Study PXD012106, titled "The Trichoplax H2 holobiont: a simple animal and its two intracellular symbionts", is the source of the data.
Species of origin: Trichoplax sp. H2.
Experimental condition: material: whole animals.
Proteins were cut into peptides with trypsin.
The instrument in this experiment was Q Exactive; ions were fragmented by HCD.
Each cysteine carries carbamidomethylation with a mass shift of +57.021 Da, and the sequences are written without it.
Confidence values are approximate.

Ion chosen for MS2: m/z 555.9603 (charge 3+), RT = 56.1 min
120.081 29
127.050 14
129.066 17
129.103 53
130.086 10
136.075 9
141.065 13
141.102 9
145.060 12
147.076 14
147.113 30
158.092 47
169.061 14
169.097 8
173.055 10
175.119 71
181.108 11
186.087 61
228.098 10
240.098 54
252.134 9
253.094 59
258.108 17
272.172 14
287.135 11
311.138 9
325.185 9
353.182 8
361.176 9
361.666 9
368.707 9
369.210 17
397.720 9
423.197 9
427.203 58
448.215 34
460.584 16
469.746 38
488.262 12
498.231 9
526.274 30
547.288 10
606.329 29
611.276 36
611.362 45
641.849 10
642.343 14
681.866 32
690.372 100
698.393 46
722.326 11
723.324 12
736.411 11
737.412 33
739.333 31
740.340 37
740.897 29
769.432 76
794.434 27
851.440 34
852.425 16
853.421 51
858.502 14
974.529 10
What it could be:
* NATPATNNLASPNKPR	very strong
Modified residues: none
Theoretical neutral mass: 1664.8594 Da
Bonds covered: 9 of 15
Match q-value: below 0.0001
Source protein: RAD51 interacting motif domain-containing protein (TRIADDRAFT_61403, B3SAW4)
Protein positions: 52-67
Explained peaks: y1 175.119, y2 272.172, y5 611.362, y6 698.393, y7 769.432, y11++ 606.329, y12++ 641.849, y13++ 690.372, y13+++ 460.584, y14++ 740.897, b2 186.087, b3 287.135, y10-NH3++ 547.288, y13-NH3++ 681.866, b2-NH3 169.061, a2 158.092, int LASP 369.210, int PATNN 498.231
Looks chimeric with: EQIQYSGER, 2+, precursor 555.27. Ions: b2 258.108, y4 448.215, y5 611.276, y6 739.333, y7 852.425